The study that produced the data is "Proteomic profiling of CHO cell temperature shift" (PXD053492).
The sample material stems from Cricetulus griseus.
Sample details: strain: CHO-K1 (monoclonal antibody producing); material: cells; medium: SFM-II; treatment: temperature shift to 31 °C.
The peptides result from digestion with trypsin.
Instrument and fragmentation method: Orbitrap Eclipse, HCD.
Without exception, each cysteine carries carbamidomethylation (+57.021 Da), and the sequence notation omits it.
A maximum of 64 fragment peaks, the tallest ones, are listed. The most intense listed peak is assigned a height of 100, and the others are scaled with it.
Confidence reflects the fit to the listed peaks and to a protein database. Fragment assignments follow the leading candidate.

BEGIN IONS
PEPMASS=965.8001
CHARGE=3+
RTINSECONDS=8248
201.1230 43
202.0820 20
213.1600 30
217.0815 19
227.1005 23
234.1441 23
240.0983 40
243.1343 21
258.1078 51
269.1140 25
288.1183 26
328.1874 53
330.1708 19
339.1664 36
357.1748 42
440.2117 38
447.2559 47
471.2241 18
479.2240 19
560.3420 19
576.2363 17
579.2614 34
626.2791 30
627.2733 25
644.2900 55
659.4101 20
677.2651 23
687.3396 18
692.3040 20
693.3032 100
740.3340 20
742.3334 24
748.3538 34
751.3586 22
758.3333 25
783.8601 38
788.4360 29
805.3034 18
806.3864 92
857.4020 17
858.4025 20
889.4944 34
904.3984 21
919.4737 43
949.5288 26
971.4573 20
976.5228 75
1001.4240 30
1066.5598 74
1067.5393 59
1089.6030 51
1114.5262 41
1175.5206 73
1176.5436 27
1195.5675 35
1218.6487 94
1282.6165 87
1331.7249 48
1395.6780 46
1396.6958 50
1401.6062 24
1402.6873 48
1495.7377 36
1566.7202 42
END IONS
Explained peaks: {"y2": 234.1441, "y5": 579.2614, "y6": 693.3032, "y7": 806.3864, "y8": 919.4737, "y9": 1066.5598, "y10": 1195.5675, "y11": 1282.6165, "y12": 1395.6780, "b2": 258.1078, "b3": 357.1748, "b6": 644.2900, "b9": 1001.4240, "b10": 1114.5262, "b13": 1401.6062, "b2-H2O": 240.0983, "b3-H2O": 339.1664, "b4-H2O": 440.2117, "b6-H2O": 626.2791, "b6-NH3": 627.2733, "internal TGE": 288.1183, "internal PEMI": 471.2241}
Possible peptides: {"EQVTGEPEMIGTEVISEFLINSEESK": "99%"}
Mods: none; Formula: C124H199N29O48S; Theoretical neutral mass: 2894.3743 Da; Precursor error: +1.4 ppm; Bonds covered: 15 of 25; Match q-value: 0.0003